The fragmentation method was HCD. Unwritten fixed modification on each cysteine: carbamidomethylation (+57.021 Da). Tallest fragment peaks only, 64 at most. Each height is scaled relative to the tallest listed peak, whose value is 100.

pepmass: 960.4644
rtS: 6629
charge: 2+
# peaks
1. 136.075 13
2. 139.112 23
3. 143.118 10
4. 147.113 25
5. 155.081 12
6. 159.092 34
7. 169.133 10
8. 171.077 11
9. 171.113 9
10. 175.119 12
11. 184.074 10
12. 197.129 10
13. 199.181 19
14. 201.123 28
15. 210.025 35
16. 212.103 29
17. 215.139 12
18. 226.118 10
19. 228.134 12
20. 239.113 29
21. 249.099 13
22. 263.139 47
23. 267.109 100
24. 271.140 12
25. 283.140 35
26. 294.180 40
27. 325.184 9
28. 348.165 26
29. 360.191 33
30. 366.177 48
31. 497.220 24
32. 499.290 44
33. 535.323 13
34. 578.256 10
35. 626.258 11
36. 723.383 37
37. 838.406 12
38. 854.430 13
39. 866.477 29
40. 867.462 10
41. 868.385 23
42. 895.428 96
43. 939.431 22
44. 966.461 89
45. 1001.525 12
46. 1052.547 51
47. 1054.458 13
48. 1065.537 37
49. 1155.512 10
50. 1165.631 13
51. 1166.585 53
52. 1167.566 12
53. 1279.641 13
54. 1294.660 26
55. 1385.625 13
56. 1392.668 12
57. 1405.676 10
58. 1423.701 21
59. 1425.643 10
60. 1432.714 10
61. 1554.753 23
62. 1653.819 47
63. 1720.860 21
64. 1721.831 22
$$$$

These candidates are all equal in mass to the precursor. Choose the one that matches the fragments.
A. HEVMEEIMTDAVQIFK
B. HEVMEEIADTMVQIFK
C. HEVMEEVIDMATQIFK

B: HEVMEEIADTMVQIFK. b and y ions with a match: 15 for A, 20 for B and 13 for C.

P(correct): 0.99
Annotation: y1 at 147.11, int. VQ at 228.13, a2 at 239.11, b2-H2O at 249.10, b2 at 267.11, y2 at 294.18, b3-H2O at 348.17, b3 at 366.18, b4 at 497.22, y4 at 535.32, b10++ at 578.26, b5 at 626.26, y7 at 866.48, b7 at 868.39, b8 at 939.43, y9 at 1052.55, b9 at 1054.46, b10 at 1155.51, y10 at 1165.63, y11 at 1294.66, b12 at 1385.63, y12-H2O at 1405.68, y12 at 1423.70, y13 at 1554.75, y14 at 1653.82